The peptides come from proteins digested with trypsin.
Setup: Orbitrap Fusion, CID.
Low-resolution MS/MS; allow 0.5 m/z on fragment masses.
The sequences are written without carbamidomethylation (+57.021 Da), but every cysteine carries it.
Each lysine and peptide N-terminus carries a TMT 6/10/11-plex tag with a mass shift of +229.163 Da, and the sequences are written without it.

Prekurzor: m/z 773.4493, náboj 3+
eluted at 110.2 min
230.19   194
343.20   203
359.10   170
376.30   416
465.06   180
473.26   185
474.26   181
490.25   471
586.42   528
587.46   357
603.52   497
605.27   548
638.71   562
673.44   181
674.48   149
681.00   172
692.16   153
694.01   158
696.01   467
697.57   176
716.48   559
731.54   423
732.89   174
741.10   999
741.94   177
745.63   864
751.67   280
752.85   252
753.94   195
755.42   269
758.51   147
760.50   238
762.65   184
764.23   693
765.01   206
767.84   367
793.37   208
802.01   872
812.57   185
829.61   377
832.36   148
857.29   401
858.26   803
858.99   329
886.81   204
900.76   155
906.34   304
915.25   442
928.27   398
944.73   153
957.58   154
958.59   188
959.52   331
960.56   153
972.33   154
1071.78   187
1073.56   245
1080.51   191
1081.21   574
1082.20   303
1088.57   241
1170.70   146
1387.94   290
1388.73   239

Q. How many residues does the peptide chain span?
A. Peptide length = 14 residues.

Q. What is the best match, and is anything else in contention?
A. EMDANKENVILINK, probability 99%

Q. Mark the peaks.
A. 376.30 y1; 465.06 y6^2; 473.26 y2-17 or b2-17; 490.25 b2 or y2; 586.42 y8^2; 603.52 y3; 605.27 b3; 638.71 b7^2; 696.01 b8^2; 716.48 y4; 745.63 b9^2; 767.84 precursor-18^3; 802.01 b10^2; 812.57 y5-17; 829.61 y5; 857.29 y11^2; 915.25 y12^2 or b12^2; 972.33 b13^2

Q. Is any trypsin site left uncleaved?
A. 1 altogether: after K6.

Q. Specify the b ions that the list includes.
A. b3, b7, b8, b9, b10 and b13.

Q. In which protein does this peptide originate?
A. Large subunit GTPase 1 homolog (LSG1, Q9H089), residues 200 to 213.

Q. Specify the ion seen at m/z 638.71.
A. m/z 638.71: b7^2, the first 7 residues (EMDANKE), charge 2+.